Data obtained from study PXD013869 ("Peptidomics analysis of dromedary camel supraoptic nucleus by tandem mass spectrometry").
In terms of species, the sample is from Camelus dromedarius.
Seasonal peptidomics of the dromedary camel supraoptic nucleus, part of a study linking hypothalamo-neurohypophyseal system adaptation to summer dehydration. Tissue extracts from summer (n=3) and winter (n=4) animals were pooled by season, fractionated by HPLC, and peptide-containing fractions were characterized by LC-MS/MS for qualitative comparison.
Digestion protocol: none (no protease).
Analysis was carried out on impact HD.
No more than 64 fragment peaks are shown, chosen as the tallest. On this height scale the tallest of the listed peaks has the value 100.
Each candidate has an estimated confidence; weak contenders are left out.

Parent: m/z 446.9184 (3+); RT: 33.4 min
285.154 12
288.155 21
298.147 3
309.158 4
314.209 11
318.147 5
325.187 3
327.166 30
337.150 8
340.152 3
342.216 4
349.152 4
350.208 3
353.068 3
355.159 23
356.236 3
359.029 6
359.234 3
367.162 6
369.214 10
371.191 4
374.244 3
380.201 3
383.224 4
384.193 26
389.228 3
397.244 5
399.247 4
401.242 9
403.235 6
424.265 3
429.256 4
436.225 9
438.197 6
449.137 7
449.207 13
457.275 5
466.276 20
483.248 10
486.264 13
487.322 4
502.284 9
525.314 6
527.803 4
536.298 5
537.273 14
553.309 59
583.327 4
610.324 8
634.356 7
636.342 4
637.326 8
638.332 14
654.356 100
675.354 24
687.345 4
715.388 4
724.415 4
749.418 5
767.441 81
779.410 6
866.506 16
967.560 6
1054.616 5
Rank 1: ANVSTVLTSKYR
Certainty: very strong, 99%
Competing matches: none
Modifications: none
Chemical formula: C58H99N17O19
Monoisotopic mass: 1337.7303 Da
Bond coverage: 8 of 11
Precursor neutral mass: 1337.733 Da
Peak annotations: y3 = 466.276; y4 = 553.309; y5 = 654.356; y6 = 767.441; y7 = 866.506; y8 = 967.560; y9 2+ = 527.803; y11 2+ = 634.356; b3 = 285.154; y5-H2O = 636.342; y5-NH3 = 637.326; y6-H2O = 749.418; b4-NH3 = 355.159; internal VST = 288.155; internal TVL = 314.209; internal STVL = 401.242